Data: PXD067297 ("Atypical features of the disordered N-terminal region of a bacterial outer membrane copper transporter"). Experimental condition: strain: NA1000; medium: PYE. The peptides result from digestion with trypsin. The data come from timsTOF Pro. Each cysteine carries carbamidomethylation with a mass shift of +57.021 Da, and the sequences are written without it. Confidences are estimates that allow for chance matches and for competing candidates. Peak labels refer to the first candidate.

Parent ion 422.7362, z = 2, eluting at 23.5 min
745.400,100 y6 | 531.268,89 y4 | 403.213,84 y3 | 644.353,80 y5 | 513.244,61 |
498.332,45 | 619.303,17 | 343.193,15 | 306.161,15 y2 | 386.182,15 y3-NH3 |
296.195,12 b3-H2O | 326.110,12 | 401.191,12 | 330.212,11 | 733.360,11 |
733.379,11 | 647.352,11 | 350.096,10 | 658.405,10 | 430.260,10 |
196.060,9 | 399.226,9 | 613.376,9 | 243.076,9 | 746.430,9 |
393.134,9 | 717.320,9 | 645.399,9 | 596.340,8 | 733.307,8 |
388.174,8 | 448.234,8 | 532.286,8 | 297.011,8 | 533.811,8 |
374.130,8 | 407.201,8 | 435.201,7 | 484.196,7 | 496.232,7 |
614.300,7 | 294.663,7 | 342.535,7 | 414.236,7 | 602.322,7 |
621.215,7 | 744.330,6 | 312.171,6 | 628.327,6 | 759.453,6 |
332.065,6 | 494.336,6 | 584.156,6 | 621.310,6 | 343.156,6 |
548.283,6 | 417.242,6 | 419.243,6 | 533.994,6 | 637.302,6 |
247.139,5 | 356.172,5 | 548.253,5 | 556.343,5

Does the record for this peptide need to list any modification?
No, there is none to report.

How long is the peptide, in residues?
7 residues in total.

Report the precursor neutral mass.
Result 843.458 Da; calc: (m/z − 1.00728) × 2.

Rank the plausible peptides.
VTLQPMR [99%]

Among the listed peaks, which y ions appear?
y2, y3, y4, y5 and y6.

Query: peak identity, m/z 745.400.
The peak at m/z 745.400 is y6: the last 6 residues (TLQPMR), charge 1+.

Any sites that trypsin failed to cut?
Missed cleavages: none.

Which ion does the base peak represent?
The peak at m/z 745.400 is assigned to y6, which represents the last 6 residues (TLQPMR), charge 1+.